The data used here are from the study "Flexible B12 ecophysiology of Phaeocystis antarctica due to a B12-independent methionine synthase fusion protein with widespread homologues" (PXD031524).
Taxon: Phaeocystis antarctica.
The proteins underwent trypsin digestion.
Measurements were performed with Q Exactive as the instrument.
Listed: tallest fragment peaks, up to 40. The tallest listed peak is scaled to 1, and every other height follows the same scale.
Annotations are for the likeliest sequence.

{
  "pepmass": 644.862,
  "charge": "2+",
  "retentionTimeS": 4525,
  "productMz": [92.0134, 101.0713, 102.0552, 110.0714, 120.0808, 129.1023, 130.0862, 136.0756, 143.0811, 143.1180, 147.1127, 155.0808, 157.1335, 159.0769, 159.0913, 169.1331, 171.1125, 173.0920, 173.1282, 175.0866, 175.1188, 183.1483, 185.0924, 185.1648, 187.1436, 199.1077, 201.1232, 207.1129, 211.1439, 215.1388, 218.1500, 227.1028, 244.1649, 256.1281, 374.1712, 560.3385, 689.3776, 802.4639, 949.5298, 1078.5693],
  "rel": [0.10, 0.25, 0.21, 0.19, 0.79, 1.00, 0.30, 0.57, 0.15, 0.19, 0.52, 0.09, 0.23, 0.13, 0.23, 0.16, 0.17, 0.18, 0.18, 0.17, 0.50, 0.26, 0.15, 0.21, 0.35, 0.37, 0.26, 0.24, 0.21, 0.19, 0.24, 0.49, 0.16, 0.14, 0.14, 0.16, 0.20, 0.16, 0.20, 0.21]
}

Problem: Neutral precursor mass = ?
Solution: That works out to 1287.709 Da: (m/z − 1.00728) × 2.

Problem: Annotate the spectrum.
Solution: 147.11 y_1; 218.15 y_2; 560.34 y_6; 689.38 y_7; 802.46 y_8; 949.53 y_9; 1078.57 y_10; 211.14 b_2; 129.10 y_1-H2O; 130.09 y_1-NH3; 201.12 y_2-NH3; 183.15 a_2; 374.17 int. PEF; 102.06 immonium E; 120.08 immonium F

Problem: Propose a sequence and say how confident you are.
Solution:
  LPEFIEATGIAK (0.99)

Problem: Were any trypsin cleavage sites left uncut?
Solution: No, none.

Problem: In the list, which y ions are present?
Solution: y1, y2, y6, y7, y8, y9 and y10.

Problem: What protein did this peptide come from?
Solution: PSP proline-rich domain-containing protein (PANT1444_LOCUS15632, A0A7S0F4P0), residues 240 to 251.